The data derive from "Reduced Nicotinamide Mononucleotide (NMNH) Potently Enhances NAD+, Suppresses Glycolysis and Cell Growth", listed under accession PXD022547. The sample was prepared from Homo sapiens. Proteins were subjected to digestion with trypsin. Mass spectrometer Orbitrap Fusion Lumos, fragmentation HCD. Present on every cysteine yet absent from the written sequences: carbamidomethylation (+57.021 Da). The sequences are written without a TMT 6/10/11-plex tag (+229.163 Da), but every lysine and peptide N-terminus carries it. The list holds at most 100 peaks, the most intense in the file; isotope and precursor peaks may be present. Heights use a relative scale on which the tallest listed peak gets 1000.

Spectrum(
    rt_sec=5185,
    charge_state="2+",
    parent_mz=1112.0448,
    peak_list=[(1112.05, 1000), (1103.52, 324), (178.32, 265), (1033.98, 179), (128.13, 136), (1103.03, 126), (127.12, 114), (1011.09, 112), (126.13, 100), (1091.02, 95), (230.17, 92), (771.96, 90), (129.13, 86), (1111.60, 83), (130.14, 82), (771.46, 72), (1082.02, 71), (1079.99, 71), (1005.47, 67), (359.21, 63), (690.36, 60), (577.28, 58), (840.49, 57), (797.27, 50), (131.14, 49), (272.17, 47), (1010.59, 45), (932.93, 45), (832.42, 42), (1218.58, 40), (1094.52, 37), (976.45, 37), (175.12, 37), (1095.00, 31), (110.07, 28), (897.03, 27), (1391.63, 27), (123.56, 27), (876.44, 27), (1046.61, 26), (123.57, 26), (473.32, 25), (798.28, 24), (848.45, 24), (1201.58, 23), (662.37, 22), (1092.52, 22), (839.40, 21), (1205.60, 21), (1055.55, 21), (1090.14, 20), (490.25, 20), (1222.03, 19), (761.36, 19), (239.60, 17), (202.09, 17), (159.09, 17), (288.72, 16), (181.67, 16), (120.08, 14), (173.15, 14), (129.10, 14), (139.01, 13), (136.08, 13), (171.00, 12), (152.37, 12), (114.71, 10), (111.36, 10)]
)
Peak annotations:
126.13 reporter
127.12 reporter
128.13 reporter
129.13 reporter
130.14 reporter
131.14 reporter
159.09 immonium W
175.12 y1
230.17 cleaved tag
272.17 y2
359.21 b1
490.25 b2
577.28 b3
662.37 a4
690.36 b4
832.42 y6
848.45 a5
876.44 b5
932.93 y15++
976.45 b14++
1005.47 b6
1092.52 b7
1103.03 precursor-H2O++
1103.52 precursor-NH3++
1201.58 y10-NH3
1205.60 b8
1218.58 y10
1391.63 b10
Hits:
1. EMSLWESLGESWMRPR (prob. 0.99)
Formula: C95[13C]4H152N25[15N]O28S2
Precursor mass error: -2.9 ppm
Matched intensity: 40%
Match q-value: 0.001
Species: Homo sapiens
Neutral mass: 2222.075 Da
Order not shown by the fragments: G9-E10, S11-R14